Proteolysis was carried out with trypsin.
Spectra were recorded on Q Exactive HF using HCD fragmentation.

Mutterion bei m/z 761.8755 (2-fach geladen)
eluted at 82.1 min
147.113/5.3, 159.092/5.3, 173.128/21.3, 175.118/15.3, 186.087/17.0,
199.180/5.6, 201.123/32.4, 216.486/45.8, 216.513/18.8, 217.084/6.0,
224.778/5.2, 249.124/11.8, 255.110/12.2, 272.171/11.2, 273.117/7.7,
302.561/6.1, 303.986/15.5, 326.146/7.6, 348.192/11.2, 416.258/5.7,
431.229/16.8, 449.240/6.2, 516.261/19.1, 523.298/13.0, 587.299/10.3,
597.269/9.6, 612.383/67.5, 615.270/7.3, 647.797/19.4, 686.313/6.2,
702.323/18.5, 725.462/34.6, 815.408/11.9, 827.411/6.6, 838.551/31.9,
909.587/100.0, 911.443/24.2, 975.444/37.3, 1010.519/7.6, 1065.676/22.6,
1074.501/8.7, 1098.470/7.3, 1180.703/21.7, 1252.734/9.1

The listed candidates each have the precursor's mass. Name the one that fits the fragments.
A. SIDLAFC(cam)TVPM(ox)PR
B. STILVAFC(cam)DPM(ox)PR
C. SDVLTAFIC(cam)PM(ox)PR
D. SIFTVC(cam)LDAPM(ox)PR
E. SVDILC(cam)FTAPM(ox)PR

Choice D, SIFTVC(cam)LDAPM(ox)PR. b and y ions matched in the spectrum: 4 for A, 3 for B, 4 for C, 11 for D and 4 for E.

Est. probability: 99%
Matched peaks: 975.444 -> y8, 201.123 -> b2, 911.443 -> y8-CH4SO, 173.128 -> a2, 516.261 -> y4, 702.323 -> y6, 431.229 -> b4-H2O, 175.118 -> y1, 523.298 -> y5-CH4SO, 815.408 -> y7, 348.192 -> b3, 272.171 -> y2, 587.299 -> y5, 1074.501 -> y9, 449.240 -> b4